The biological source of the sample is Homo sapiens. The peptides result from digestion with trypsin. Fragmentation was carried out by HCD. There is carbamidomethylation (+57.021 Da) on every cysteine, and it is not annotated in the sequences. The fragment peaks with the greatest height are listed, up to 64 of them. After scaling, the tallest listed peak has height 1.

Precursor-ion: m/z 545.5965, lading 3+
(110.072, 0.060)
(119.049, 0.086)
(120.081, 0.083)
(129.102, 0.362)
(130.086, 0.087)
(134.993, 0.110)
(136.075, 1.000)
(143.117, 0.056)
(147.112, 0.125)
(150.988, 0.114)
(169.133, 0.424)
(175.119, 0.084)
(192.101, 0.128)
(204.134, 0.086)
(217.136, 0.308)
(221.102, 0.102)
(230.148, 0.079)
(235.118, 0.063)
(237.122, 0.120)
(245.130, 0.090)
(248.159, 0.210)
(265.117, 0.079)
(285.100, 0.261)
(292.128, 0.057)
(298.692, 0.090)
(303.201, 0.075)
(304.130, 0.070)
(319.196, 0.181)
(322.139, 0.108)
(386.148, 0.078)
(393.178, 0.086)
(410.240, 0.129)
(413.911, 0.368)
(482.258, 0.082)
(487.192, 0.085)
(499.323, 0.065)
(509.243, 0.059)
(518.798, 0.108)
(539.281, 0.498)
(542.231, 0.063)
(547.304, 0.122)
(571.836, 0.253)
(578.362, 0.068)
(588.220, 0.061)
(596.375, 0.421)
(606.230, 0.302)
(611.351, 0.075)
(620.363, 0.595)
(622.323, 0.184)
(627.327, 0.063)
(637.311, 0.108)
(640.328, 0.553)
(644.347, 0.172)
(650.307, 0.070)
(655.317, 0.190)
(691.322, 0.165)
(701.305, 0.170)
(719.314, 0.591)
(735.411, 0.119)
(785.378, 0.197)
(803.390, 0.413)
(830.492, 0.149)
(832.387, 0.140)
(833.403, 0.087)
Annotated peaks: 110.072: immonium H; 129.102: y_1-H2O; 130.086: y_1-NH3; 136.075: immonium Y; 147.112: y_1; 221.102: b_2-CH4SO; 230.148: y_2-H2O; 237.122: internal-TY-CO; 248.159: y_2; 265.117: internal-TY; 285.100: b_2; 292.128: internal-GYA; 304.130: internal-TYG-H2O; 319.196: y_3; 322.139: internal-TYG; 386.148: b_3; 393.178: internal-TGYA; 482.258: y_4; 539.281: y_5; 542.231: b_5-CH4SO; 588.220: b_5-H2O; 606.230: b_5; 622.323: y_6-H2O; 640.328: y_6; 655.317: b_6-CH4SO; 691.322: a_6; 701.305: b_6-H2O; 719.314: b_6; 785.378: y_7-H2O; 803.390: y_7
Best candidate: M[Oxidation]HTYGIIYTGYATK
Est. probability: 99%
Not ruled out: none close
PTMs: oxidation on M1
Elemental formula: C75H111N17O22S
Bond coverage: 11 of 13
Protein match: Fibronectin type 3 and ankyrin repeat domains protein 1 (FANK1, Q8TC84)
Protein's organism: Homo sapiens
Observed mass: 1633.768 Da
Residues whose order the peaks leave open: M1-H2, Y4-G5